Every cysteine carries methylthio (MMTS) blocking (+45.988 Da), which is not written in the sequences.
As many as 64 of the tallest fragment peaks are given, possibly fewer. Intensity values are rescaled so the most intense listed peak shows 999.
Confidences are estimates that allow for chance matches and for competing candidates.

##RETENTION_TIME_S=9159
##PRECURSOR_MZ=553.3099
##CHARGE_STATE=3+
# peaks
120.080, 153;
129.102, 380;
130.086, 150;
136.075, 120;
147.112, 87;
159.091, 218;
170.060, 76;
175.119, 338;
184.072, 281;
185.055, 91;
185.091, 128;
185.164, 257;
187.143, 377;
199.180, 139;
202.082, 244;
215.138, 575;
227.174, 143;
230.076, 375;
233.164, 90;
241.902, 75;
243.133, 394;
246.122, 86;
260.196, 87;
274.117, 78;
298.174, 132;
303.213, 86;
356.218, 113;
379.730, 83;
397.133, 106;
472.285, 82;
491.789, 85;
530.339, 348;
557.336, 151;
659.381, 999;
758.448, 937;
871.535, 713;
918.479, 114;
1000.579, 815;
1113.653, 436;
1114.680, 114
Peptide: NDTTLLEIVENLKR, probability 99%
Modified residues: none; Formula: C71H124N20O25; Monoisotopic mass: 1656.9046 Da; Backbone bonds with an ion: 9 of 13; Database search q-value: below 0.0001; Protein match: NAD-specific glutamate dehydrogenase (GDH2, P33327); Position in protein: 421-434; Measured neutral mass: 1656.908 Da
Peak annotations:
175.119,y1
303.213,y2
530.339,y4
659.381,y5
758.448,y6
379.730,y6++
871.535,y7
1000.579,y8
1113.653,y9
557.336,y9++
230.076,b2
491.789,y8-H2O++
202.082,a2
187.143,internal TL-CO
199.180,internal LL-CO
215.138,internal TL
227.174,internal LL
243.133,internal LE
356.218,internal LLE

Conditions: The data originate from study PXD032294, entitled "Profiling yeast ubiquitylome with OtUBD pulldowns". The sample is from Saccharomyces cerevisiae. Sample details: material: whole cell lysate, affinity pulldown eluate; medium: YPD; time: mid-exponential phase. Digestion enzyme: trypsin. MS instrument: Q Exactive.